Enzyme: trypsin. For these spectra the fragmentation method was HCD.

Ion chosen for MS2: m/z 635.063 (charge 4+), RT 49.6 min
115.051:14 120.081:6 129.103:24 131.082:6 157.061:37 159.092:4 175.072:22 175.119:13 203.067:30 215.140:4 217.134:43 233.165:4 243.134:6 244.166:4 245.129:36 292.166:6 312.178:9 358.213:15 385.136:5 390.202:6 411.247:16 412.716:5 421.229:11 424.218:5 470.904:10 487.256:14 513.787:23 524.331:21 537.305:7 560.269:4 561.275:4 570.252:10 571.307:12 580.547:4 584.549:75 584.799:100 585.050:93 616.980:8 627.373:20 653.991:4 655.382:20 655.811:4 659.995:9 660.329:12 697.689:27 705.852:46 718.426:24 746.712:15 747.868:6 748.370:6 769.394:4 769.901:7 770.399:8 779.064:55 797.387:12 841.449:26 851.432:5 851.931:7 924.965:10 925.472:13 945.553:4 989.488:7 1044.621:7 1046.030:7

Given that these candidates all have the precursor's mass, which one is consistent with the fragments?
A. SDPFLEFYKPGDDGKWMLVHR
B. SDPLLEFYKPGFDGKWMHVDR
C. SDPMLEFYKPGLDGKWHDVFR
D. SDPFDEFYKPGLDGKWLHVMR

A, that is, SDPFLEFYKPGDDGKWMLVHR. Matching the b and y ions to the spectrum gives 22 for A, 4 for B, 5 for C and 11 for D.

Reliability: 99%
Labelled peaks: 175.119 = y1 | 312.178 = y2 | 411.247 = y3 | 524.331 = y4 | 841.449 = y6 | 421.229 = y6^2 | 513.787 = y8^2 | 571.307 = y9^2 | 705.852 = y12^2 | 470.904 = y12^3 | 769.901 = y13^2 | 851.432 = y14^2 | 924.965 = y15^2 | 616.980 = y15^3 | 989.488 = y16^2 | 659.995 = y16^3 | 1046.030 = y17^2 | 697.689 = y17^3 | 746.712 = y18^3 | 779.064 = y19^3 | 584.549 = y19^4 | 203.067 = b2 | 560.269 = b5 | 412.716 = y6-NH3^2 | 175.072 = a2 | 358.213 = internal PFL | 385.136 = internal PGDD | 390.202 = internal FLE | 487.256 = internal PFLE | 570.252 = internal PGDDGK | 797.387 = internal PFLEFY | 120.081 = immonium F | 159.092 = immonium W | 584.799 = y19^4 iso1 | 585.050 = y19^4 iso2 | 660.329 = y16^3 iso1 | 770.399 = y13^2 iso1 | 851.931 = y14^2 iso1 | 925.472 = y15^2 iso1